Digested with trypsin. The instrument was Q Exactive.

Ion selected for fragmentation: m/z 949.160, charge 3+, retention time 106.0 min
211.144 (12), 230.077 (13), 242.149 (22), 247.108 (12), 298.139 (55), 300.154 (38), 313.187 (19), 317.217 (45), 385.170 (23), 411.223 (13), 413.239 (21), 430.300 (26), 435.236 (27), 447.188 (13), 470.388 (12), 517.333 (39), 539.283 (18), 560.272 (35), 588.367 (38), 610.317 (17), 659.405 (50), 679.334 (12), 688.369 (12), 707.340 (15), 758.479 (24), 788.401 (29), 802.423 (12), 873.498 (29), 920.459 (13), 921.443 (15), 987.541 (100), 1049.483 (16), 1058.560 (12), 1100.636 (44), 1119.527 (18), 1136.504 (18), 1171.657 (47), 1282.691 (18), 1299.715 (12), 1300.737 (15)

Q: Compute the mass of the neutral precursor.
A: A neutral mass of 2844.458 Da follows from (m/z − 1.00728) × 3.

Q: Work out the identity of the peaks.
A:
317.22 y3 +GLK
430.30 y4 +L
517.33 y5 +S
588.37 y6 +A
659.41 y7 +A
758.48 y8 +V
873.50 y9 +D
987.54 y10 +N
1100.64 y11 +I
1171.66 y12 +A
1299.72 y13 +Q
300.15 b3 +ADI
413.24 b4 +L
560.27 b5 +M[Oxidation]
707.34 b6 +F
920.46 b8 +NV
1049.48 b9 +E
1282.69 y13-NH3
230.08 internal ND
242.15 internal LQ
298.14 internal PAE
313.19 internal LQA
385.17 internal ESPA
411.22 internal PAEL
539.28 internal PAELQ
610.32 internal PAELQA

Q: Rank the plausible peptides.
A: ADILM[Oxidation]FNVESPAELQAINDVAASLGLK
Assignment confidence: 0.99
Not ruled out: none in contention

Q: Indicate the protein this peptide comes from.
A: Diaminopimelate decarboxylase (lysA, A0A0K2G781), residues 117 to 143.

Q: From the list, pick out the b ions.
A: b3, b4, b5, b6, b8 and b9.

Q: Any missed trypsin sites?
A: Missed cleavages: none.